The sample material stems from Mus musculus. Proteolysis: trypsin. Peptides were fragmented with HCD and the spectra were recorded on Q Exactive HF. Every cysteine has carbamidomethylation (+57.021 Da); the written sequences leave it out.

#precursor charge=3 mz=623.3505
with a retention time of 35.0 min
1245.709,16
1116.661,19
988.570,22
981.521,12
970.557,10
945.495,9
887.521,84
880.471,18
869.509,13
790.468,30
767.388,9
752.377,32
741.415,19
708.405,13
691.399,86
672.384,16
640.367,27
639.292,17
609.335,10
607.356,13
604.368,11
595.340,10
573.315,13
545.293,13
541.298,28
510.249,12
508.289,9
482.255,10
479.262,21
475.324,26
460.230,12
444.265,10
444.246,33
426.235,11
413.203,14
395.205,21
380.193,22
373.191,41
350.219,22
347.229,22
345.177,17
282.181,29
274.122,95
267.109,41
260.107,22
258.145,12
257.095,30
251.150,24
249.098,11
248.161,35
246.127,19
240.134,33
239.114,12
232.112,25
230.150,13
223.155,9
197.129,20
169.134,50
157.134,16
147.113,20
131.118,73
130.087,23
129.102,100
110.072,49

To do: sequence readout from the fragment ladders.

Converting the precursor at m/z 623.3505 (3+) to neutral mass gives 1867.030 Da.

y ladder (C-terminus first), start = water + proton (19.018):
y1 147.113: +128.095 = K
y2 248.161: +101.048 = T
y3 347.229: +99.068 = V
y4 475.324: +128.095 = K
y5 604.368: +129.044 = E
y6 691.399: +87.031 = S
y7 790.468: +99.069 = V
y8 887.521: +97.053 = P
y9 988.570: +101.049 = T
y10 1116.661: +128.091 = K
y11 1245.709: +129.048 = E
Delta (MH+ - last y): 622.33 = a gap, left open

b ladder, read from the N-terminal end, beginning with a proton (1.007):
b2 274.122: +273.115 = a gap that fits C(+57.02) + L/I, or S + W (order open)
b3 373.191: +99.069 = V
b(n) 752.377: +379.186 = a gap, left open
b(n) 880.471: +128.094 = K
b(n) 981.521: +101.050 = T

Given the precursor mass, the b ion at 373.191 and the y ion at 1245.709 break bonds that are 250.14 apart: a gap that fits H + L/I (order open)

Together the steps give <273.115>V<250.14>EKTPVSEKVTK, with each open stretch written as its mass.

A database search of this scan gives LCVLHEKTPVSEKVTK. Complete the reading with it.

273.115 = LC[+57.0215] (calculated 273.115)
250.14 = LH (calculated 250.143)
Total: 1867.024 Da calculated, 1867.030 Da from the precursor.

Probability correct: 99%
Fragment annotation: immonium H at 110.072; y1-H2O at 129.102; y1-NH3 at 130.087; y1 at 147.113; internal PV-CO at 169.134; internal PV at 197.129; internal LH-CO at 223.155; y2-H2O at 230.150; internal CV-CO at 232.112; internal HE-CO at 239.114; internal EK-H2O at 240.134; a2 at 246.127; y2 at 248.161; internal HE-H2O at 249.098; internal LH at 251.150; internal EK at 258.145; internal CV at 260.107; internal HE at 267.109; b2 at 274.122; internal SEK at 345.177; y3 at 347.229; internal VLH at 350.219; b3 at 373.191; internal LHE at 380.193; internal HEK at 395.205; internal PVSE at 413.203; internal VSEK at 444.246; y8²⁺ at 444.265; y4 at 475.324; internal VLHE at 479.262; b8-H2O²⁺ at 482.255; internal LHEK at 508.289; internal CVLH at 510.249; internal PVSEK at 541.298; y5 at 604.368; internal PVSEKV at 640.367; y6 at 691.399; b6 at 752.377; y7 at 790.468; y8-H2O at 869.509; b7 at 880.471; y8 at 887.521; y9-H2O at 970.557; b8 at 981.521; y9 at 988.570; y10 at 1116.661; y11 at 1245.709